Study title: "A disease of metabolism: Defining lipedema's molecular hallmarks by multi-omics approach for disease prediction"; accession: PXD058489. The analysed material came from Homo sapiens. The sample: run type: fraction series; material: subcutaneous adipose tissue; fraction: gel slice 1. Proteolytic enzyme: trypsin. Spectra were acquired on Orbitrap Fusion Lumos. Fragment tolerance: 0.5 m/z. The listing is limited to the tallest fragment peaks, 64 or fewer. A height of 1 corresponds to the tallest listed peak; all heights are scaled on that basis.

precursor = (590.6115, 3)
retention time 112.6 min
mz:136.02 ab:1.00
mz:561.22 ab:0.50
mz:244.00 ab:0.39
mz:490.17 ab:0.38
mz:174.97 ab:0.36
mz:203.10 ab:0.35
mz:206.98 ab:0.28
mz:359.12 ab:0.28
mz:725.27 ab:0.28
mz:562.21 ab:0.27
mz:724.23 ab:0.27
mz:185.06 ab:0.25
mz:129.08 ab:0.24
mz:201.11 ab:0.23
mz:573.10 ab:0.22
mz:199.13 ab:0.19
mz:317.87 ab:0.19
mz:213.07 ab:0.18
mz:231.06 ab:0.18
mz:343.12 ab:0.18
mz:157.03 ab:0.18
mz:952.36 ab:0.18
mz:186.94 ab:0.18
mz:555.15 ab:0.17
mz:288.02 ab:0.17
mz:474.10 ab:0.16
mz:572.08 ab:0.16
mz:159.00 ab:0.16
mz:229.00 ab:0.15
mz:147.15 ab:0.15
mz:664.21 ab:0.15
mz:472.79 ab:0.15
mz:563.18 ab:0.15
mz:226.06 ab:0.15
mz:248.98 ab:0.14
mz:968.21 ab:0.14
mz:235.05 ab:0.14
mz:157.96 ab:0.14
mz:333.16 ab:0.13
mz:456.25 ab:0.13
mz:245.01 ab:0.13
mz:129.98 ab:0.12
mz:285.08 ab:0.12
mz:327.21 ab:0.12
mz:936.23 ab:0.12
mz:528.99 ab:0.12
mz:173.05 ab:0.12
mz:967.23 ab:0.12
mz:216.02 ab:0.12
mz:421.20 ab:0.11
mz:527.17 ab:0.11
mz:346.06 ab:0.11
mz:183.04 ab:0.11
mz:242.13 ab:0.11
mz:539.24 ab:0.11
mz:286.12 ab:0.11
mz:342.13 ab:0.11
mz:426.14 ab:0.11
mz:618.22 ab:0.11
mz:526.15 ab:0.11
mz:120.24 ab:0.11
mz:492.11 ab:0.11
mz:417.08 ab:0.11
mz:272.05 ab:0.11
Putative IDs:
* MVGVSDDVNEYAMALR | 99%
PTMs: none
Elemental formula: C74H120N20O26S2
Precursor mass error: +0.1 ppm
Matched intensity: 33%
Backbone bonds with an ion: 7 of 15
Organism: Homo sapiens
Fragment assignments: y1 +R (174.97), y3 +AL (359.12), y4 +M (490.17), y5 +A (561.22), y6 +Y (724.23), b2 +MV (231.06), b5 +GVS (474.10), y1-H2O (157.03), y3-NH3 (342.13), a2 (203.10), b3 or y2 (288.02), immonium Y (136.02)